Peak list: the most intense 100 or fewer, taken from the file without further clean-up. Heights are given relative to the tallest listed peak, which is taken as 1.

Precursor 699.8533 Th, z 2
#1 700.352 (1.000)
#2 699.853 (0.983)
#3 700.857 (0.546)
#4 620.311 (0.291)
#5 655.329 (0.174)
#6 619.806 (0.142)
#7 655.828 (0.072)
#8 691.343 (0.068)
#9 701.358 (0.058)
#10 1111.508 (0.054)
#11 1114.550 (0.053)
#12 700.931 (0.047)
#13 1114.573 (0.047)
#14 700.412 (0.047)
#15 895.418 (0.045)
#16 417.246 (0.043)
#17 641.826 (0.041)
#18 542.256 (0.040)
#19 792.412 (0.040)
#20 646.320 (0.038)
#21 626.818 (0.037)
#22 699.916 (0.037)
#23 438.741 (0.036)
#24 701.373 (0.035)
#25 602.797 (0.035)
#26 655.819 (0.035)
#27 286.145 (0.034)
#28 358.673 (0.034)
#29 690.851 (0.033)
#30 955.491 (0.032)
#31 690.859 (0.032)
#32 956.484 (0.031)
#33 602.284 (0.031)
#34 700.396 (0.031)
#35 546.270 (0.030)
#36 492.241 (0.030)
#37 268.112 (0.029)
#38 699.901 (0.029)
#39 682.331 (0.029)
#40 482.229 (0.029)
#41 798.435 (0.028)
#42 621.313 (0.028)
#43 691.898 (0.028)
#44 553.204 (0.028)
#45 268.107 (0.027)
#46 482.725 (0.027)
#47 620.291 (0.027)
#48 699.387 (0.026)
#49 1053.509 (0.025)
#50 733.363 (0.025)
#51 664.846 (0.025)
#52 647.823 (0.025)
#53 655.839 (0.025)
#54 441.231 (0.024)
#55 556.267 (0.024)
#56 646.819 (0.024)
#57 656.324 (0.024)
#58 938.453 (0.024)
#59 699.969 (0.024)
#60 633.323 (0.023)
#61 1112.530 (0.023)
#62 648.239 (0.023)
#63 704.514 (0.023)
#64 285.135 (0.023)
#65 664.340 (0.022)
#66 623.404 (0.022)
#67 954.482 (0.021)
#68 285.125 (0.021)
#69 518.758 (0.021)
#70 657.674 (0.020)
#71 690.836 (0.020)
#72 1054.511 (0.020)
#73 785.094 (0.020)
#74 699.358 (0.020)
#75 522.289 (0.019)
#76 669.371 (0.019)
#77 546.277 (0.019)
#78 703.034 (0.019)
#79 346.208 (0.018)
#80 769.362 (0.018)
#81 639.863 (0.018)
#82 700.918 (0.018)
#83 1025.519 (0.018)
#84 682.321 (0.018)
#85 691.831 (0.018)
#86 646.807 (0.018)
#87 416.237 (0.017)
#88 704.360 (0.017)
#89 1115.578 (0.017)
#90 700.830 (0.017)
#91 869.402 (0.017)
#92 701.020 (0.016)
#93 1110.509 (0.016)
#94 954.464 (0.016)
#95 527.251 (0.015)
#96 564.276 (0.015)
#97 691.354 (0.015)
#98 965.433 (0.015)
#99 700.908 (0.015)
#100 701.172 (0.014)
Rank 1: FHYRQYSAGKAA [secure]
Modified residues: none
Theoretical neutral mass: 1397.6840 Da
Share of listed intensity explained: 33%
Bond coverage: 7 of 11
Measured neutral mass: 1397.692 Da
Residues whose order the peaks leave open: F1-H2, Y3-Y6
Fragment matches:
y4	346.208
y5	417.246
y10	1114.573
b2	285.135
b6	895.418
b8	1053.509
b8^2+	527.251
b9	1110.509
b10^2+	619.806
b11^2+	655.329
b7-NH3	965.433
b11-H2O^2+	646.320
b11-NH3^2+	646.807
parent-H2O^2+	690.851
parent-NH3^2+	691.343
parent^2+	699.853
b11-H2O^2+ isotope	646.819
b11^2+ isotope	655.828
b11^2+ 2nd isotope	656.324
parent-H2O^2+ isotope	691.354
b8 isotope	1054.511
y10 isotope	1115.578

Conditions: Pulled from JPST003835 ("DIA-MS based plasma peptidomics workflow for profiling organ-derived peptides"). The sample analysed here came from Mus musculus. The sample: material: liver; extract: endogenous peptide extract. The peptides were analyzed without enzymatic digestion. Data acquired on timsTOF HT.